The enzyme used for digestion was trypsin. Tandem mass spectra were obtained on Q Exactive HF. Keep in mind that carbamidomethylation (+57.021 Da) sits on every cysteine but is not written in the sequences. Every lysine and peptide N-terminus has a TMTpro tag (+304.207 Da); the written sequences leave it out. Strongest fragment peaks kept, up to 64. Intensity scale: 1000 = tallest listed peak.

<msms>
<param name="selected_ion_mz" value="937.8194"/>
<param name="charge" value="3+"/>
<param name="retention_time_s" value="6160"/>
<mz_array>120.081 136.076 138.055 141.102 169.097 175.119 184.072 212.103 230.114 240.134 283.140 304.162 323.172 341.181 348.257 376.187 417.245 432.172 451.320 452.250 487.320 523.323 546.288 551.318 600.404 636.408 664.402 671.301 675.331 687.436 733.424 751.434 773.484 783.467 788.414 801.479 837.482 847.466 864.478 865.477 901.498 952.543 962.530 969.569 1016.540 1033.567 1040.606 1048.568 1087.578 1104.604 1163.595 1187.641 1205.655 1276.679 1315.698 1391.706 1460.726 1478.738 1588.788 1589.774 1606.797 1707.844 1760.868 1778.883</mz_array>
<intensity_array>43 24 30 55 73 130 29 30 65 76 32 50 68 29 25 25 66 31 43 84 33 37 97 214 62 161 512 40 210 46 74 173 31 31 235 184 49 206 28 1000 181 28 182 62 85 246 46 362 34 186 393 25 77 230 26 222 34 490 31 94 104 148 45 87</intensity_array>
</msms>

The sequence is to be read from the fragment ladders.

From precursor m/z 937.8194 and charge 3+, the neutral mass comes to 2810.436 Da.

We read the y series from the C-terminus, starting from water plus a proton (19.018):
y1 175.119: +156.101 = R
y2 304.162: +129.043 = E
y3 417.245: +113.083 = L/I
y4 546.288: +129.043 = E
y5 675.331: +129.043 = E
y6 788.414: +113.083 = L/I
y7 901.498: +113.084 = L/I
y8 1048.568: +147.070 = F
y9 1163.595: +115.027 = D
y10 1276.679: +113.084 = L/I
y11 1391.706: +115.027 = D
y12 1478.738: +87.032 = S
y13 1606.797: +128.059 = Q
y14 1707.844: +101.047 = T
y15 1778.883: +71.039 = A
The last y ion falls 1032.56 short of MH+, which corresponds to a gap (residues unknown)

With a proton (1.007) as the starting point, the b ladder from the N-terminus reads:
b1 452.250: +451.243 = M(+15.99) with the terminal +304.21
b2 551.318: +99.068 = V
b3 664.402: +113.084 = L/I
b4 751.434: +87.032 = S
b5 865.477: +114.043 = N
b6 962.530: +97.053 = P
b7 1033.567: +71.037 = A
b8 1104.604: +71.037 = A
b9 1205.655: +101.051 = T

M[Oxidation]VISNPAATQSDIDFLIEEIER, calculated mass 2810.433 Da, is the peptide that was matched. The masses do not tell L from I, so that choice is not read from the ladders.

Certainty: confident, 99%
Fragment assignments: imm(F) at 120.081, internal PA-CO at 141.102, internal PA at 169.097, y1 at 175.119, internal NP at 212.103, internal TQ at 230.114, internal PAA at 240.134, internal NPA at 283.140, y2 at 304.162, internal PAAT at 341.181, internal IDF at 376.187, y3 at 417.245, internal TQSD at 432.172, b1 at 452.250, b2-CH4SO at 487.320, a2 at 523.323, y4 at 546.288, b2 at 551.318, b3-CH4SO at 600.404, a3 at 636.408, b3 at 664.402, y5 at 675.331, b4-CH4SO at 687.436, b4-H2O at 733.424, b4 at 751.434, y6 at 788.414, b5-CH4SO at 801.479, a5 at 837.482, b5-H2O at 847.466, b5 at 865.477, y7 at 901.498, b6 at 962.530, b7-CH4SO at 969.569, b7-NH3 at 1016.540, b7 at 1033.567, b8-CH4SO at 1040.606, y8 at 1048.568, b8-NH3 at 1087.578, b8 at 1104.604, y9 at 1163.595, b9-H2O at 1187.641, b9 at 1205.655, y10 at 1276.679, b10-H2O at 1315.698, y11 at 1391.706, y12-H2O at 1460.726, y12 at 1478.738, y13-H2O at 1588.788, y13-NH3 at 1589.774, y13 at 1606.797, y14 at 1707.844, y15-H2O at 1760.868, y15 at 1778.883